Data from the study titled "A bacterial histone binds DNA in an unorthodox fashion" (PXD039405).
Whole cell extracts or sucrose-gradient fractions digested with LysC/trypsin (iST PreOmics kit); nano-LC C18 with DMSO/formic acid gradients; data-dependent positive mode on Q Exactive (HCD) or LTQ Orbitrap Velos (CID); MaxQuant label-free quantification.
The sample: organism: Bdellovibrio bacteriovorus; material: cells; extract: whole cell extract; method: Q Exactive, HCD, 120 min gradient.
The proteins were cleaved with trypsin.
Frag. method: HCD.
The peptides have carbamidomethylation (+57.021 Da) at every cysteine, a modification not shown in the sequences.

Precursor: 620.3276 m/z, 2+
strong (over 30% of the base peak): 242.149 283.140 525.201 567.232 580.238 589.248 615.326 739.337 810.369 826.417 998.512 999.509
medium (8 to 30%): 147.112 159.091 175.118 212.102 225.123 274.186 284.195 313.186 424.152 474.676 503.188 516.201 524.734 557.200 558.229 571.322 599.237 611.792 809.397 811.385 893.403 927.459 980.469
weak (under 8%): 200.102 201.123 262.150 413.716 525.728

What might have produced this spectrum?
1. IQATPNPNAWK	very high

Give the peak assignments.
147.112 y1
159.091 W immonium
225.123 b2-NH3
242.149 b2
283.140 PNA internal
313.186 b3
413.716 y7++
615.326 y5
809.397 y7-NH3
826.417 y7
927.459 y8
998.512 y9
999.509 y9 13C

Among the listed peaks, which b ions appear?
b2 and b3.

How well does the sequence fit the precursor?
The calculated m/z equals 620.3277; accordingly, the error equals -0.1 ppm.

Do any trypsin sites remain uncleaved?
None were missed.